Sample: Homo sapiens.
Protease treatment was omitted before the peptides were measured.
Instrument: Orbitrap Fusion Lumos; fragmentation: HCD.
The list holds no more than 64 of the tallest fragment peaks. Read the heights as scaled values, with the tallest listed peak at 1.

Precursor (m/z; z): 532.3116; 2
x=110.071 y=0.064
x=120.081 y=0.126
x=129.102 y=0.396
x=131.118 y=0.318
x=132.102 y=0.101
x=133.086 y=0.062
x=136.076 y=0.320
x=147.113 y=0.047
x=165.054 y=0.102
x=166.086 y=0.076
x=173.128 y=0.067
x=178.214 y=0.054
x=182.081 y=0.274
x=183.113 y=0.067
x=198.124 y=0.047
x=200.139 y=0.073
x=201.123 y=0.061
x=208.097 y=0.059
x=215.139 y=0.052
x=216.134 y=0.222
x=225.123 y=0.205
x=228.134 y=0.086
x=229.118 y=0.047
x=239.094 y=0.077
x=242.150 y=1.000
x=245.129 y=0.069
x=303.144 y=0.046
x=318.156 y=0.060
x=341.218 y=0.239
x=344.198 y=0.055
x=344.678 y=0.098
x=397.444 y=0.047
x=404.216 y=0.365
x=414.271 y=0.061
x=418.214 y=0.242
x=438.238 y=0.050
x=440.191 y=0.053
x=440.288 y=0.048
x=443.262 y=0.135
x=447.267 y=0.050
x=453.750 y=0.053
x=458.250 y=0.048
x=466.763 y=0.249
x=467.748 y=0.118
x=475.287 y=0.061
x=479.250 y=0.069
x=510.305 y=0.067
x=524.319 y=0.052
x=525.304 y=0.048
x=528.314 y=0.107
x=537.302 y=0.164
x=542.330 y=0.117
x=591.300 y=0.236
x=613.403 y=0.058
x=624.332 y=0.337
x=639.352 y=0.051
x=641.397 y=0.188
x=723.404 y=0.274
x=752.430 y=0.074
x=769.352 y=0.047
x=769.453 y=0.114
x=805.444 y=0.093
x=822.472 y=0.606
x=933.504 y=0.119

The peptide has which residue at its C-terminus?
Tyrosine, Y.

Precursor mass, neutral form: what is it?
A neutral mass of 1062.609 Da follows from (m/z − 1.00728) × 2.

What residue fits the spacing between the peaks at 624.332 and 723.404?
Gap: 99.072 | Match: valine (V) | Residue mass: 99.068

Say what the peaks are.
y1 +Y 182.081 | y4 +KNL 537.302 | y5 +S 624.332 | y6 +V 723.404 | y7 +V 822.472 | b2 +IQ 242.150 | b3 +V 341.218 | b4 +V 440.288 | b7 +SKN 769.453 | y7-NH3 805.444 | y8-NH3 933.504 | y8-H2O^2 466.763 | b2-NH3 225.123 | b7-NH3 752.430 | int. SK-H2O 198.124 | int. QV-CO 200.139 | int. SK 216.134 | int. QV 228.134 | int. VVSK 414.271 | int. SKNL 443.262 | immonium Y 136.076

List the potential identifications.
IQVVSKNLY
Certainty: 99%

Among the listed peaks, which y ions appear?
y1, y4, y5, y6 and y7.